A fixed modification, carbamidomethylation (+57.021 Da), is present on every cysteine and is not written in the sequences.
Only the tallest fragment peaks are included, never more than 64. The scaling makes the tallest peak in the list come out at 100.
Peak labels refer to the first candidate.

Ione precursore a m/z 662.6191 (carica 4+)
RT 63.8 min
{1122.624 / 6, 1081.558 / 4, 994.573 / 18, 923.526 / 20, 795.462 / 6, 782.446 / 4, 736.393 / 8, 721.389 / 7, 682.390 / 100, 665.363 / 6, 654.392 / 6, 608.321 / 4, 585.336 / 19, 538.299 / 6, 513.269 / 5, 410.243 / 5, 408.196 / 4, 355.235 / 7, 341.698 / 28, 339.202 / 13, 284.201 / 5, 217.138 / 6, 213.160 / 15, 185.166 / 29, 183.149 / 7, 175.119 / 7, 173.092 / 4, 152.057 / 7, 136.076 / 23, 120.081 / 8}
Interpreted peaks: 136.076 = imm. Y, 173.092 = internal TA, 175.119 = y1, 185.166 = a2, 213.160 = b2, 284.201 = b3, 339.202 = internal PIQ, 341.698 = y6++, 355.235 = b4, 410.243 = internal PIQA, 538.299 = internal PIQAGA, 585.336 = y5, 654.392 = b7, 665.363 = y6-NH3, 682.390 = y6, 782.446 = b9, 795.462 = y7, 923.526 = y9, 994.573 = y10, 1122.624 = y11
Best hit: VIAAVEAAGYTAPTPIQAGAIPPALER - good
PTMs: none | Molecular formula: C120H195N31O36 | Calculated mass: 2646.4381 Da | Precursor error: +3.5 ppm | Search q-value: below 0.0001 | Protein: DEAD-box ATP-dependent RNA helicase RhpA (BruAb1_0947, Q57DH3) | Protein positions: 13-39 | Protein's organism: Brucella abortus | Neutral mass: 2646.447 Da

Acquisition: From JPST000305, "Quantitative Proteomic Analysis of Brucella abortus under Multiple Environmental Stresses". Sample origin: Brucella abortus. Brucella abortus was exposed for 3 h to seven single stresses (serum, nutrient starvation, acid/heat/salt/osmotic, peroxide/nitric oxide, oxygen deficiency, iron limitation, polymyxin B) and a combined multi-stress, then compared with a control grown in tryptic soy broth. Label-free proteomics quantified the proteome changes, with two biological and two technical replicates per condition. Recorded for this sample: strain: 104-M; material: cells. The digest was prepared with trypsin. The instrument used was Q Exactive.